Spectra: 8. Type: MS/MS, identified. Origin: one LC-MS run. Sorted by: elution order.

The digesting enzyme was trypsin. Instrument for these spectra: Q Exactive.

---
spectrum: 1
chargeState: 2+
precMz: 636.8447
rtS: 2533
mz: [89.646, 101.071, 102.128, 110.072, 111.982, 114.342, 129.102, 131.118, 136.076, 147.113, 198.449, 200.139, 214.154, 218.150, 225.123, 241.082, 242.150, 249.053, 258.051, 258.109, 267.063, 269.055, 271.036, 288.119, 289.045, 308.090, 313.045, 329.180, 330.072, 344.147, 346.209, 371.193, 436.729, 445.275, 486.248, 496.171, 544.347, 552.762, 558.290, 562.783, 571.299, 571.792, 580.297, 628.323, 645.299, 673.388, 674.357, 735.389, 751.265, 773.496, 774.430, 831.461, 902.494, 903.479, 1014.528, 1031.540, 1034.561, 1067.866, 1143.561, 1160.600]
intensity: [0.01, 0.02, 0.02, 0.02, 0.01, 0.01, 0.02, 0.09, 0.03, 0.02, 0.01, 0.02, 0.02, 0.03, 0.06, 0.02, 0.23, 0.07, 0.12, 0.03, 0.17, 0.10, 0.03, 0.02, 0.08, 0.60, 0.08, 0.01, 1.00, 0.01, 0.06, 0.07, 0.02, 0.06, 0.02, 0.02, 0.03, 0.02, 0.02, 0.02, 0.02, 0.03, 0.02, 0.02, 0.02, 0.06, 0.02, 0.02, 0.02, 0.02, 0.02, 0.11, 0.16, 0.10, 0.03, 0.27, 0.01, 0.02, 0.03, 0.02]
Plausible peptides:
* IQEAGTEVVQAK | near certain, 99%
Mass error: +2.1 ppm
Measured neutral mass: 1271.675 Da
Peak labels:
- Q immonium, 101.07
- y1-H2O, 129.10
- y1, 147.11
- y2-H2O, 200.14
- a2, 214.15
- y2, 218.15
- b2-NH3, 225.12
- b2, 242.15
- int EAG, 258.11
- int GTE, 288.12
- y3-NH3, 329.18
- y3, 346.21
- b3, 371.19
- y4, 445.28
- y5, 544.35
- y11-H2O 2+, 571.30
- y11-NH3 2+, 571.79
- y11 2+, 580.30
- y6, 673.39
- y7, 774.43
- y8, 831.46
- y9, 902.49
- y10, 1031.54

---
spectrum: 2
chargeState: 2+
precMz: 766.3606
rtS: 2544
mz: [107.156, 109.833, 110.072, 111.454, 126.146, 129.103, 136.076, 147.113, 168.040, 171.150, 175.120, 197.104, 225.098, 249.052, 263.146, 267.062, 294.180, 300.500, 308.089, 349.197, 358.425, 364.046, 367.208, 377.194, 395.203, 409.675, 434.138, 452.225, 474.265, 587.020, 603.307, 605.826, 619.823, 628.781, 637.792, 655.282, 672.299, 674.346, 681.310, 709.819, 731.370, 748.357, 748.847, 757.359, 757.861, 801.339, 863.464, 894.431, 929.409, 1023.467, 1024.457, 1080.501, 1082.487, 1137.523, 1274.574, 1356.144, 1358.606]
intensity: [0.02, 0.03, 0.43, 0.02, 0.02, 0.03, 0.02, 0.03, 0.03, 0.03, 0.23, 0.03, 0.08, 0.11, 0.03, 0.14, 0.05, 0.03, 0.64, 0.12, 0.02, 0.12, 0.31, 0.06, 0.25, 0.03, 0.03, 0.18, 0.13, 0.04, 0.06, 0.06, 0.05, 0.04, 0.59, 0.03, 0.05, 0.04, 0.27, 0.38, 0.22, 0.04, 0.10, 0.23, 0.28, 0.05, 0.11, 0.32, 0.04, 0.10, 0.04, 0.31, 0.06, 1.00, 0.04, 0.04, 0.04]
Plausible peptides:
* IGSHGGEYGAEAVER | near certain, 99%
Mass error: +0.2 ppm
Measured neutral mass: 1530.707 Da
Peak labels:
- H immonium, 110.07
- Y immonium, 136.08
- y1, 175.12
- int SH-CO, 197.10
- int SH, 225.10
- a4, 367.21
- b4-H2O, 377.19
- b4, 395.20
- b5, 452.23
- y4, 474.27
- y5, 603.31
- y12-H2O 2+, 628.78
- y12 2+, 637.79
- y13-H2O 2+, 672.30
- y6, 674.35
- y13 2+, 681.31
- y14 2+, 709.82
- y7, 731.37
- parent-H2O 2+, 757.36
- parent-NH3 2+, 757.86
- b8, 801.34
- y8, 894.43
- b10, 929.41
- y9, 1023.47
- y10, 1080.50
- y11, 1137.52
- y12, 1274.57

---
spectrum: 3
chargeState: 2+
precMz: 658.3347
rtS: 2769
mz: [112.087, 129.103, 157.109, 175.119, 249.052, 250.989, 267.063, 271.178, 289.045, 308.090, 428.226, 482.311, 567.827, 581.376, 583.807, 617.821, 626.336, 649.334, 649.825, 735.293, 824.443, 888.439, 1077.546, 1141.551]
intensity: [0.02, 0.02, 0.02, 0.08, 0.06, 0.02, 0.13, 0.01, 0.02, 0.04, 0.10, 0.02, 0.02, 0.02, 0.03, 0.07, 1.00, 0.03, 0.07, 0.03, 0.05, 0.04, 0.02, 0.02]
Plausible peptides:
* RVGDC(+57.02)M(+15.99)PPVLR | very likely, 90%
Mass error: +0.9 ppm
Measured neutral mass: 1314.655 Da
Peak labels:
- R-NH3 immonium, 112.09
- y1-H2O, 157.11
- y1, 175.12
- y2-NH3, 271.18
- b4, 428.23
- y5, 581.38
- parent-CH4SO 2+, 626.34
- parent-H2O 2+, 649.33
- parent-NH3 2+, 649.83
- b6, 735.29
- y7-CH4SO, 824.44
- y7, 888.44
- b10-CH4SO, 1077.55
- b10, 1141.55

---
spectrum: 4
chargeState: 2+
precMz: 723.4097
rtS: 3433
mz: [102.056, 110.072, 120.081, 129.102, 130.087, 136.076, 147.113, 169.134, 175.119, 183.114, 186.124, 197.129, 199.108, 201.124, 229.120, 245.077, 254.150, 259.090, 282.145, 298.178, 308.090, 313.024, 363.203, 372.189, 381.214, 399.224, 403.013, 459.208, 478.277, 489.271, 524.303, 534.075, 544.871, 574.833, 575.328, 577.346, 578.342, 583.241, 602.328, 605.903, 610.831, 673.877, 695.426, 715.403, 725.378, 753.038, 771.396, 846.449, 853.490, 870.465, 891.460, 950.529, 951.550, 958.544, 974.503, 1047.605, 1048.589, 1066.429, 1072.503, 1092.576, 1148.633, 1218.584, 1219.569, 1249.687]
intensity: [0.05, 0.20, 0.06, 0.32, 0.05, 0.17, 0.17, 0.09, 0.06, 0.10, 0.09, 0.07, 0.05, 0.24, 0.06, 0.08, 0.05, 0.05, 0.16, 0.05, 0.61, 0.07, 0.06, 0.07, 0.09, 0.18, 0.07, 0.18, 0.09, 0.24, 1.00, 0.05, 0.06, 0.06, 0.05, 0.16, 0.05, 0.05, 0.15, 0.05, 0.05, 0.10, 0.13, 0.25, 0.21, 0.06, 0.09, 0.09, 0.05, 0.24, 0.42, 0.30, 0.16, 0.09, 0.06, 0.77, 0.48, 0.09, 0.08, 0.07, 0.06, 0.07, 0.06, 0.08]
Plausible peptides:
* VPTTPPGTPVGAVPR | near certain, 99%
Mass error: +0.7 ppm
Measured neutral mass: 1444.805 Da
Peak labels:
- a2, 169.13
- y1, 175.12
- b2, 197.13
- int PVG, 254.15
- b3, 298.18
- b4-H2O, 381.21
- b4, 399.22
- y11 2+, 524.30
- y12 2+, 574.83
- b6-H2O, 575.33
- y14 2+, 673.88
- y7, 695.43
- y9, 853.49
- y10, 950.53
- y11, 1047.61
- y12, 1148.63
- y13, 1249.69

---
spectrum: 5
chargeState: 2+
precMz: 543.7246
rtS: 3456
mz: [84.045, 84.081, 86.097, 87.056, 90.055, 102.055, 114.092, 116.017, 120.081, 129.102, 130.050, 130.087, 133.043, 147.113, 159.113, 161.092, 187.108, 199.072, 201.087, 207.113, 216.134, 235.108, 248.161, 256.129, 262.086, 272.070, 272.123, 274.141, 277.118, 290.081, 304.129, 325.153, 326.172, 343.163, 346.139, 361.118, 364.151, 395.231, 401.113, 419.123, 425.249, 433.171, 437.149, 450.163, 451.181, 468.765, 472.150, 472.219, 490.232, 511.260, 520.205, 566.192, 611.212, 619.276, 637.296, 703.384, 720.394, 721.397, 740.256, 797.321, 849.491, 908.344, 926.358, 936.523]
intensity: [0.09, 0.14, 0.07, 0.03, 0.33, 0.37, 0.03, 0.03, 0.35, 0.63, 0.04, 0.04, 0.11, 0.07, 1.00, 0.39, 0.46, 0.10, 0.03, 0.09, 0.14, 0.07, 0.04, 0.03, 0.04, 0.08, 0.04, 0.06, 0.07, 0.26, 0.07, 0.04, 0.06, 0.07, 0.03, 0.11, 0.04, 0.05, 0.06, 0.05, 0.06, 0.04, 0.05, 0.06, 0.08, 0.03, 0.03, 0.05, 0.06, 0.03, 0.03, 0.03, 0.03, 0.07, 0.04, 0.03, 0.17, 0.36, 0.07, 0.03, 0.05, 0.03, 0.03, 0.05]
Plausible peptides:
* SVSSFEC(+57.02)EAA | near certain, 99%
Mass error: +1.0 ppm
Measured neutral mass: 1085.435 Da
Peak labels:
- E-H2O immonium, 84.05
- y1, 90.06
- E immonium, 102.06
- F immonium, 120.08
- C(cam) immonium, 133.04
- a2, 159.11
- y2, 161.09
- b2, 187.11
- int EA, 201.09
- int SF-CO, 207.11
- int SF, 235.11
- b3-H2O, 256.13
- int EC(+57.02)-CO, 262.09
- int EC(+57.02)-H2O, 272.07
- y3-H2O, 272.12
- b3, 274.14
- int FE, 277.12
- int EC(+57.02), 290.08
- b4-H2O, 343.16
- int SFE-H2O, 346.14
- int C(+57.02)EA, 361.12
- int SFE, 364.15
- int EC(+57.02)E-H2O, 401.11
- int EC(+57.02)E, 419.12
- int FEC(+57.02), 437.15
- y4, 450.16
- int SSFE, 451.18
- b5-H2O, 490.23
- int FEC(+57.02)E, 566.19
- b6-H2O, 619.28
- b7, 797.32
- b8-H2O, 908.34
- b8, 926.36

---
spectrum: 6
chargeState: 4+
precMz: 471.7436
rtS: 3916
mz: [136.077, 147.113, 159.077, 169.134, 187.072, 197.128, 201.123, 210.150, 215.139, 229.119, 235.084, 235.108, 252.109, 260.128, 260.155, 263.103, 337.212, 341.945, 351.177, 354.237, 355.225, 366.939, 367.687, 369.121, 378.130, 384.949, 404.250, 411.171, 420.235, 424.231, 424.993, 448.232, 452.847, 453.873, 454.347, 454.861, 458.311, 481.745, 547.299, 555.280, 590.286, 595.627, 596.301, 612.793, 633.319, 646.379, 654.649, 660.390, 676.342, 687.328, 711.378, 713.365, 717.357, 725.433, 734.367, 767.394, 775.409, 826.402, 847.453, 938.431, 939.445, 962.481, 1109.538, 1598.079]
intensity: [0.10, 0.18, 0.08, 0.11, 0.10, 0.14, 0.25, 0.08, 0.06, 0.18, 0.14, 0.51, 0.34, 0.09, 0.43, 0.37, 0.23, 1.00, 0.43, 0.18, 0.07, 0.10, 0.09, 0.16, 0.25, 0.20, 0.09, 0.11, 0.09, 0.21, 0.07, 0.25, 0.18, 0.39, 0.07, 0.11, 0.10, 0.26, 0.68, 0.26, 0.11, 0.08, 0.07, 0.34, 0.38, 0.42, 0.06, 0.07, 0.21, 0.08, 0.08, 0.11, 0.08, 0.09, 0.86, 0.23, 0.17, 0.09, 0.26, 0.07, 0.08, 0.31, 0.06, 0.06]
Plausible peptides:
* VNHPVIDFDLTNDKEK | near certain, 99%
Mass error: +1.5 ppm
Measured neutral mass: 1882.945 Da
Peak labels:
- y1, 147.11
- b3, 351.18
- y6 2+, 367.69
- int DFD, 378.13
- y3, 404.25
- a4, 420.24
- y7 2+, 424.23
- b4, 448.23
- y8 2+, 481.75
- b5, 547.30
- y9 2+, 555.28
- y15 3+, 595.63
- y10 2+, 612.79
- y5, 633.32
- b6, 660.39
- y6, 734.37
- y13 2+, 767.39
- b7, 775.41
- y7, 847.45
- y8, 962.48
- y9, 1109.54

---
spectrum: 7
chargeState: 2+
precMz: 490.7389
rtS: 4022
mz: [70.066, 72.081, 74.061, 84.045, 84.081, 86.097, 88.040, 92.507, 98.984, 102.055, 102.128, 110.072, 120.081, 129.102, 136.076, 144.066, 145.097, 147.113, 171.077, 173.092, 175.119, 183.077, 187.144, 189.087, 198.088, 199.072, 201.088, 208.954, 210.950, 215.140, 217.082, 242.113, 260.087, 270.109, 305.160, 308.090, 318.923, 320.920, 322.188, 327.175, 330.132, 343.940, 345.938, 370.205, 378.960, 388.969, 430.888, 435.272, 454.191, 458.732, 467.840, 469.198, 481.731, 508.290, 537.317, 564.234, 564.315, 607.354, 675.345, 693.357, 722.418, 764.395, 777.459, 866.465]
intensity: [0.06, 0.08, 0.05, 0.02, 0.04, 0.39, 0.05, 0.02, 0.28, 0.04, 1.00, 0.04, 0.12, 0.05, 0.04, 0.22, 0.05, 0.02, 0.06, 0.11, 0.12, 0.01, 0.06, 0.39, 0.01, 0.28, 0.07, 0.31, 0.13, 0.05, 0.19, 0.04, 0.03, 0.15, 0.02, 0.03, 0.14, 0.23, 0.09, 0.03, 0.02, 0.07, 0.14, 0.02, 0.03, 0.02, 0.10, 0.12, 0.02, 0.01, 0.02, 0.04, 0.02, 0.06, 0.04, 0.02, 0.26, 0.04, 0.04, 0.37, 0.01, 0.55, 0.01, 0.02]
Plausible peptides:
* DTAEELFR | near certain, 99%
Mass error: +2.2 ppm
Measured neutral mass: 979.463 Da
Peak labels:
- T immonium, 74.06
- E-H2O immonium, 84.05
- L/I immonium, 86.10
- a1, 88.04
- E immonium, 102.06
- F immonium, 120.08
- int TA-CO, 145.10
- int TA, 173.09
- y1, 175.12
- int AE-H2O, 183.08
- a2, 189.09
- b2-H2O, 199.07
- int AE, 201.09
- b2, 217.08
- b3-H2O, 270.11
- y2-NH3, 305.16
- y2, 322.19
- int AEE, 330.13
- y3, 435.27
- parent-H2O 2+, 481.73
- y4, 564.32
- y5-H2O, 675.35
- y5, 693.36
- y6, 764.40

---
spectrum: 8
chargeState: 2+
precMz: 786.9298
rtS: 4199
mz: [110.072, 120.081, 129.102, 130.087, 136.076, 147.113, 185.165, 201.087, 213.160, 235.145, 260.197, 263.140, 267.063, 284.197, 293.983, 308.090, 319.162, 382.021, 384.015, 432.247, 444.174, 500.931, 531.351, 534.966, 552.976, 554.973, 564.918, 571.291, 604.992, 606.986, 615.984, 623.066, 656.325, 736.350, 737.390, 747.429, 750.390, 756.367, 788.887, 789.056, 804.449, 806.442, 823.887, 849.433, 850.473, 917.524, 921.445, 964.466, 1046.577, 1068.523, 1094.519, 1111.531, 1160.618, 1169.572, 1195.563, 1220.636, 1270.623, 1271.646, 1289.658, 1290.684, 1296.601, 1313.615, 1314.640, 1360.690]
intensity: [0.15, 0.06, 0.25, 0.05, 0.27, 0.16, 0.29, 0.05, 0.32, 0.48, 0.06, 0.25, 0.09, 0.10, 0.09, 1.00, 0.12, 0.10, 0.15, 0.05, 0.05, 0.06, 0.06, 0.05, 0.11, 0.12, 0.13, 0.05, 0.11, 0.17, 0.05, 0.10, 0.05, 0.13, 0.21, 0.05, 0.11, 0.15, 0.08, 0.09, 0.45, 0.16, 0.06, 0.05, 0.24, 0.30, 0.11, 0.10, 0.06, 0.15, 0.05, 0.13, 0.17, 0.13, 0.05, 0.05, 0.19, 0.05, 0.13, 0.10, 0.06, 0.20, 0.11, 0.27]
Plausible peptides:
* LVAENELGTDSAIIK | near certain, 99%
Mass error: +2.8 ppm
Measured neutral mass: 1571.845 Da
Peak labels:
- y1-H2O, 129.10
- y1-NH3, 130.09
- y1, 147.11
- a2, 185.17
- b2, 213.16
- y2, 260.20
- b3, 284.20
- int AENE, 444.17
- y5, 531.35
- b6, 656.33
- y7, 747.43
- y8, 804.45
- y9, 917.52
- y10, 1046.58
- b11-H2O, 1111.53
- y11, 1160.62
- y12-H2O, 1271.65
- y12, 1289.66
- y13, 1360.69